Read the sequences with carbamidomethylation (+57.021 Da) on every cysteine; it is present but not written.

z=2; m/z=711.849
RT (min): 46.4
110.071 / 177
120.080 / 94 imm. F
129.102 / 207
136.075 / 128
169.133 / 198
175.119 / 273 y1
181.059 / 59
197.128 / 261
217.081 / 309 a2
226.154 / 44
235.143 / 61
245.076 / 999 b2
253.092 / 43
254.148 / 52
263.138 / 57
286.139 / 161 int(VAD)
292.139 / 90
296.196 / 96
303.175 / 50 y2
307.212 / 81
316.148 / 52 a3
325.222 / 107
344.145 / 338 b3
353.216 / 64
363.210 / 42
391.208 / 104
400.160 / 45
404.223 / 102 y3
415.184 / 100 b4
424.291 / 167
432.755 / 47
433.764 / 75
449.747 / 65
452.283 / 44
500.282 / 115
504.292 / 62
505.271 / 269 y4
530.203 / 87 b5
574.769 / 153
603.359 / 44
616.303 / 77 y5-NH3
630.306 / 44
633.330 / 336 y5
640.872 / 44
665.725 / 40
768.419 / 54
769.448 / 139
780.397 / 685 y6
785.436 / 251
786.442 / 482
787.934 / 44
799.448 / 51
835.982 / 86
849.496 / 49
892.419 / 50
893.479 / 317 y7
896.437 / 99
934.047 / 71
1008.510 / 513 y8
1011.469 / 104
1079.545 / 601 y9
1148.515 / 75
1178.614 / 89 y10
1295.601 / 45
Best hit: DEVADLFQTTQR (confidence 0.99)
Chemical formula: C60H95N17O23; Source protein: Bis(5'-adenosyl)-triphosphatase (FHIT, P49789); Location: 53-64; Organism: Homo sapiens

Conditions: Species: Homo sapiens. Method used for fragmentation: HCD.